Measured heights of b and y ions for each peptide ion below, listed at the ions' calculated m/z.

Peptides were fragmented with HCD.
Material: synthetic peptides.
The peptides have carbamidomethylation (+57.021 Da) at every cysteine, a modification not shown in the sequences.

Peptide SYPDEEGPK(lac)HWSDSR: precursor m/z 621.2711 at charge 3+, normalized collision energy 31
175.1190 44 y1
251.1026 100 b2
262.1510 57 y2
348.1554 2 b3
394.1777 4 y6^2+
464.2100 9 y4
494.2358 1 y7^2+
538.2325 50 b9^2+
571.2729 11 y9^2+
635.7942 8 y10^2+
650.2892 13 y5
700.3155 3 y11^2+
757.8290 10 y12^2+
787.3482 12 y6
806.3553 30 y13^2+
987.4643 1 y7
1399.6237 3 y11

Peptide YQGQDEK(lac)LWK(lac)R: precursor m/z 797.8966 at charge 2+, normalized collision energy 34
175.1190 26 y1
292.1292 24 b2
349.1506 7 b3
375.2350 21 y2
477.2092 2 b4
561.3143 35 y3
592.2361 2 b5
652.3357 1 y9^2+
674.3984 22 y4
874.5145 21 y5
1003.5571 27 y6
1118.5841 35 y7
1246.6426 10 y8
1303.6641 100 y9
1431.7227 1 y10

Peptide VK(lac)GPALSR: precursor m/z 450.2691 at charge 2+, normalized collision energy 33
175.1190 8 y1
262.1510 3 y2
272.1661 5 y5^2+
300.1918 9 b2
300.6768 1 y6^2+
357.2133 3 b3
375.2350 3 y3
400.7349 6 y7^2+
446.2722 3 y4
543.3250 19 y5
600.3464 100 y6
800.4625 20 y7

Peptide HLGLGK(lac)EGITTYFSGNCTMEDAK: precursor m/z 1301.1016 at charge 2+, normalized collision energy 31
147.1128 21 y1
218.1499 95 y2
251.1503 100 b2
308.1717 18 b3
333.1768 44 y3
421.2558 44 b4
462.2195 22 y4
478.2773 17 b5
593.2599 17 y5
678.3933 42 b6
694.3076 8 y6
807.4359 46 b7
864.4574 22 b8
977.5414 68 b9
1025.4027 3 y9
1078.5891 16 b10
1147.5194 2 y20^2+
1179.6368 7 b11
1342.7002 18 b12
1489.7686 7 b13
1576.8005 9 b14

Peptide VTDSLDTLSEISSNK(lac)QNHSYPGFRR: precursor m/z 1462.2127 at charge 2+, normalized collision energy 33
175.1190 16 y1
201.1234 33 b2
316.1503 16 b3
403.1823 100 b4
631.2933 36 b6

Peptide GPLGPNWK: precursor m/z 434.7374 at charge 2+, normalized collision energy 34
147.1128 13 y1
155.0815 100 b2
268.1656 7 b3
325.1870 5 b4
333.1921 34 y2
406.2267 6 y7^2+
447.2350 8 y3
544.2878 36 y4
601.3093 98 y5
714.3933 52 y6

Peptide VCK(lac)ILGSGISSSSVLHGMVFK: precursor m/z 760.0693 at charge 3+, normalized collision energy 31
147.1128 73 y1
197.1284 20 y3^2+
294.1812 37 y2
393.2496 12 y3
416.2309 29 y7^2+
581.3116 42 y5
596.3132 20 y11^2+
639.8292 49 y12^2+
674.8425 100 b13^2+
718.3705 34 y6
724.8820 7 y14^2+
768.3979 14 y15^2+
831.4545 9 y7
853.4507 71 y17^2+
909.9927 36 y18^2+
1017.5550 6 y9
1104.5870 42 y10
1191.6190 52 y11
1261.6456 5 b12
1278.6511 49 y12
1391.7351 12 y13
1448.7566 34 y14
1705.8942 10 y17

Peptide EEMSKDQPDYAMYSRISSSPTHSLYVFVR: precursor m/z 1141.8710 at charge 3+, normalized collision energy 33
175.1190 17 y1
520.3242 8 y4
609.8351 16 y10^2+
696.8671 11 y12^2+
796.9252 100 y14^2+
883.5036 17 y7
1020.5625 8 y8
1121.6102 8 y9
1218.6630 18 y10

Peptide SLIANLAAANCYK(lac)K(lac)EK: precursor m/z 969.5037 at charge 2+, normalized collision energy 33
147.1128 12 y1
201.1234 100 b2
276.1554 14 y2
314.2074 70 b3
385.2445 19 b4
476.2715 82 y3
499.2875 22 b5
612.3715 28 b6
676.3876 63 y4
839.4509 43 y5

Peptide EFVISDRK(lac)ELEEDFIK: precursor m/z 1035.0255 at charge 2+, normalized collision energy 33
147.1128 66 y1
260.1969 56 y2
277.1183 70 b2
376.1867 45 b3
407.2653 38 y3
522.2922 19 y4
588.7984 6 b9^2+
651.3348 20 y5
689.8643 20 y10^2+
780.3774 10 y6
790.8937 5 y12^2+
831.8965 9 b13^2+
847.4308 10 b7
847.4358 10 y13^2+
1047.5469 11 b8
1176.5895 34 b9
1289.6736 28 b10
1378.7213 6 y10
1418.7162 24 b11
1547.7588 23 b12
1580.7803 11 y12
1662.7858 100 b13
1809.8541 34 b14
1922.9382 9 b15

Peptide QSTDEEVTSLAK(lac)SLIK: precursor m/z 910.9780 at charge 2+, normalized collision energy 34
147.1128 22 y1
216.0979 24 b2
260.1969 19 y2
317.1456 6 b3
373.2809 11 y3
432.1725 7 b4
460.3130 44 y4
660.4291 26 y5
690.2577 6 b6
731.4662 40 y6
789.3261 3 b7
844.5502 20 y7
931.5823 51 y8
1032.6299 100 y9
1131.6984 49 y10
1161.5270 5 b11
1260.7410 30 y11
1389.7836 15 y12
1504.8104 11 y13
1605.8582 10 y14
1692.8901 4 y15